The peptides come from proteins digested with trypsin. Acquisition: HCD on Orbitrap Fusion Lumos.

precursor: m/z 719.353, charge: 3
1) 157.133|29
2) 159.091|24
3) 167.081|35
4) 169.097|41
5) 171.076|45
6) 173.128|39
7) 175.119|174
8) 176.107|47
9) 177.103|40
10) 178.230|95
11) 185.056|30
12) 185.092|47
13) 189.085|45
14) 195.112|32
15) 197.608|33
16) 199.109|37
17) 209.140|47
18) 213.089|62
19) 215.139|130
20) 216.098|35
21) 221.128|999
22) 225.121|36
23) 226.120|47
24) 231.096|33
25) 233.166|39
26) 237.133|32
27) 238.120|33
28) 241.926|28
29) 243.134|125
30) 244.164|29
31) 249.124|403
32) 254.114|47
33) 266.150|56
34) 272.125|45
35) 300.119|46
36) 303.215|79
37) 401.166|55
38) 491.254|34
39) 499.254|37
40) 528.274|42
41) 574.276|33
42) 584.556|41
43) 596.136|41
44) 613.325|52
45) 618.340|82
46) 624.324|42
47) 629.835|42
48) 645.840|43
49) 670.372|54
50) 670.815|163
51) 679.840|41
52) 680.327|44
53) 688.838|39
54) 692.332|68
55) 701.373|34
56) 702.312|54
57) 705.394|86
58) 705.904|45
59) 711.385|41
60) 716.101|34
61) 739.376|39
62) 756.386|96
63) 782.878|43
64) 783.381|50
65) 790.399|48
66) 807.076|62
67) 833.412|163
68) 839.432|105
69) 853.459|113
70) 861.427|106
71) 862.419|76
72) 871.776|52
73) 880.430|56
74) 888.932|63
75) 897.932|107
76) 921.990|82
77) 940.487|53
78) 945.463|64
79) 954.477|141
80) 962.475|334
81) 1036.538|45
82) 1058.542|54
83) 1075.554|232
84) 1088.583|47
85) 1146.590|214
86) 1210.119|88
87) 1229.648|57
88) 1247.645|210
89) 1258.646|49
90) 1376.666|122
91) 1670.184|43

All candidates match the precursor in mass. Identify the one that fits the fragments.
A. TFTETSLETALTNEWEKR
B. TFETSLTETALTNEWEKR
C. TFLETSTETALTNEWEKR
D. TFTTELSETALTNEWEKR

C, namely TFLETSTETALTNEWEKR.

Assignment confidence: 99%
Fragment ions:
175.119: y(1)
303.215: y(2)
618.340: y(4)
861.427: y(6)
962.475: y(7)
1075.554: y(8)
1146.590: y(9)
1247.645: y(10)
624.324: y(10)++
1376.666: y(11)
688.838: y(11)++
739.376: y(12)++
782.878: y(13)++
833.412: y(14)++
897.932: y(15)++
954.477: y(16)++
249.124: b(2)
491.254: b(4)
1058.542: y(8)-NH3
1229.648: y(10)-H2O
679.840: y(11)-H2O++
680.327: y(11)-NH3++
888.932: y(15)-H2O++
945.463: y(16)-H2O++
221.128: a(2)
213.089: ET-H2O internal
215.139: LT internal
216.098: TN internal
231.096: ET internal
243.134: LE internal
159.091: W immonium
783.381: y(13)++ isotope